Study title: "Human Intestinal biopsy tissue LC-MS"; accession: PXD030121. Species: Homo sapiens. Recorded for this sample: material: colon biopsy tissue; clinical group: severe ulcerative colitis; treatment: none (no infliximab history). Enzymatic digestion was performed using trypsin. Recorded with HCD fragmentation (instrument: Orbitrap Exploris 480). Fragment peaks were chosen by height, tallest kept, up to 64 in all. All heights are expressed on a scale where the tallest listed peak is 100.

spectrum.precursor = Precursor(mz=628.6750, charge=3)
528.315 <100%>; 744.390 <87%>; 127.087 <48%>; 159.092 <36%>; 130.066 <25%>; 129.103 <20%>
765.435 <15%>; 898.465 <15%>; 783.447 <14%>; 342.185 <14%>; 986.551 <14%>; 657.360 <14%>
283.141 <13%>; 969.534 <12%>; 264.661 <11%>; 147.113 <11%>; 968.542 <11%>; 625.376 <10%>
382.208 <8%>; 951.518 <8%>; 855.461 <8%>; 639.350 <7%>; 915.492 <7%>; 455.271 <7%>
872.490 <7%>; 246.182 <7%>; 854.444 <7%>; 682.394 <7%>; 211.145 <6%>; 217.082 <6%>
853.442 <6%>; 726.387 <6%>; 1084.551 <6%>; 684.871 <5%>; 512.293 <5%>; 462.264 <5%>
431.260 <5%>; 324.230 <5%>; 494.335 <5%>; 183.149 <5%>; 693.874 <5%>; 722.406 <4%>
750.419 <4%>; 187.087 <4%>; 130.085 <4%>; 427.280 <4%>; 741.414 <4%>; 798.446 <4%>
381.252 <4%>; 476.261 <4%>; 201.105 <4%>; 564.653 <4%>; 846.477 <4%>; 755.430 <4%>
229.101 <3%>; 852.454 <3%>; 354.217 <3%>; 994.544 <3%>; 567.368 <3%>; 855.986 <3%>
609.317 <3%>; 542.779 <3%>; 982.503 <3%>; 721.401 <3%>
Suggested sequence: MPLIGLGTWK[+43.0058]SEPGQVK (90%)
PTMs: carbamylation on K10 | Monoisotopic mass: 1882.9975 Da | Mass error: +3.0 ppm | Matched intensity: 70% | Precursor neutral mass: 1883.003 Da | Order not fixed by the main ion series: M1-P2, G14-Q15
Identified fragments:
* 129.103 = y1-H2O
* 130.085 = y1-NH3
* 147.113 = y1
* 159.092 = imm. W
* 183.149 = int PL-CO
* 201.105 = a2
* 211.145 = int PL
* 217.082 = int SE
* 229.101 = b2
* 246.182 = y2
* 264.661 = y5++
* 283.141 = int PGQ
* 324.230 = int PLI
* 342.185 = b3
* 381.252 = int PLIG
* 382.208 = int PGQV
* 431.260 = y4
* 455.271 = b4
* 494.335 = int PLIGL
* 512.293 = b5
* 528.315 = y5
* 542.779 = y9-NH3++
* 625.376 = b6
* 639.350 = y6-H2O
* 657.360 = y6
* 682.394 = b7
* 726.387 = y7-H2O
* 744.390 = y7
* 765.435 = b8-H2O
* 783.447 = b8
* 898.465 = y8-NH3
* 915.492 = y8
* 951.518 = b9-H2O
* 969.534 = b9
* 1084.551 = y9-NH3